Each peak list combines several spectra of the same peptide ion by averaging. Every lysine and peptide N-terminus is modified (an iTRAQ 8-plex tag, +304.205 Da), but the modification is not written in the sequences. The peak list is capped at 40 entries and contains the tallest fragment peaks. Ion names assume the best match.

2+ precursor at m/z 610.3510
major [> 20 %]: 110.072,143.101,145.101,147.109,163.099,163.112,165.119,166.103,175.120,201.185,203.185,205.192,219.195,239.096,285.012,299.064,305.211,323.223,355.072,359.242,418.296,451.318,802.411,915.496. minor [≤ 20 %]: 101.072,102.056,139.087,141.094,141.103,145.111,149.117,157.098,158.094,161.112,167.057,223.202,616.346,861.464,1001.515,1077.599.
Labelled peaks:
| m/z | ion |
|---|---|
| 101.072 | Q immonium |
| 102.056 | E immonium |
| 158.094 | y1-NH3 |
| 175.120 | y1 |
| 305.211 | intact tag |
| 359.242 | y3 |
| 418.296 | b1 |
| 616.346 | y5 |
| 802.411 | y7 |
| 861.464 | b5 |
Rank 1: IGEQELAR (firm)
Monoisotopic mass: 1218.6875 Da; Matched intensity: 25%; Protein's organism: Escherichia coli; Stretches of unproven order: G2-E3, Q4-E5, L6-A7

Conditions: The analysed material came from Escherichia coli. Fragmentation mode: HCD.